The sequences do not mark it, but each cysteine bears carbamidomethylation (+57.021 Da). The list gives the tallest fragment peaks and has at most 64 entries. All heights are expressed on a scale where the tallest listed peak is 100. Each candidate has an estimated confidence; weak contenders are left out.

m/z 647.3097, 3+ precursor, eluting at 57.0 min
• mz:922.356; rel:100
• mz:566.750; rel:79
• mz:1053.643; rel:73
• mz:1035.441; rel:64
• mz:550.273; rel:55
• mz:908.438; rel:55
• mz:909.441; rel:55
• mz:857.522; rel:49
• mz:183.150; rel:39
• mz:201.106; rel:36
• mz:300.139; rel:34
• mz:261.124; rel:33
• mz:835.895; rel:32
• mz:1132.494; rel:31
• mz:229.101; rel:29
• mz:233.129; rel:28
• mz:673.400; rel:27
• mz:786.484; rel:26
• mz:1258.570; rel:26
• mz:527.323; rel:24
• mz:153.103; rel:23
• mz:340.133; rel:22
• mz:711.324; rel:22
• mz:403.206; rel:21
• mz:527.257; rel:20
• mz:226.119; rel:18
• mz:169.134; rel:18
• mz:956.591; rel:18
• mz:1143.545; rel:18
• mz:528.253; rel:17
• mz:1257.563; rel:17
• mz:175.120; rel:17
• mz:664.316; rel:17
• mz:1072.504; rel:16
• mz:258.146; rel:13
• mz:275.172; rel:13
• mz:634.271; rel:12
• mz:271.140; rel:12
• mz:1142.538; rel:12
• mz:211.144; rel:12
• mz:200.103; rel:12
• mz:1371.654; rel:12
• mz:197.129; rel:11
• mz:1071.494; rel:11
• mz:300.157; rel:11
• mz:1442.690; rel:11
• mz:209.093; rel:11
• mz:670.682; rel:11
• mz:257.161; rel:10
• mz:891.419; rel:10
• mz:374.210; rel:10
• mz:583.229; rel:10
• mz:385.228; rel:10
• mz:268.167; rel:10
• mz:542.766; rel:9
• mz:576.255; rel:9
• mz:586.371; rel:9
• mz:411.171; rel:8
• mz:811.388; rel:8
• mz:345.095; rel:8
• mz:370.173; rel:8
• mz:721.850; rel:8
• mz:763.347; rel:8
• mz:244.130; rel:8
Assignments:
y2 +QK: 275.17
y4 +HD: 527.26
y5 +H: 664.32
y6 +F: 811.39
y7 +P: 908.44
y8 +Y: 1071.49
y9 +A: 1142.54
y10 +D: 1257.56
b3 +AAQ: 271.14
y2-H2O: 257.16
y2-NH3: 258.15
y7-NH3: 891.42
y7 isotope: 909.44
y10 isotope: 1258.57
Proposed peptides: {"AAQPMAIDAYPFHHDQK": "high"}
PTMs: none
Monoisotopic mass: 1938.9047 Da
Mass error: +1.3 ppm
Intensity explained: 19%
Order not shown by the fragments: A1-Q3, P4-I7, H14-D15, Q16-K17

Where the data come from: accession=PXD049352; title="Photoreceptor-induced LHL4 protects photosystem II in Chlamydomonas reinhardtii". The sample is from Chlamydomonas reinhardtii. The study examines how the LHC-like protein LHL4, induced by UV-B and blue light photoreceptor signalling in Chlamydomonas reinhardtii, protects photosystem II under light stress. Crosslinking mass spectrometry was applied to LHL4-containing blue native gel bands from thylakoids to map its interaction with monomeric photosystem II core complexes. Protease for the digest: trypsin. Measured on Orbitrap Exploris 480.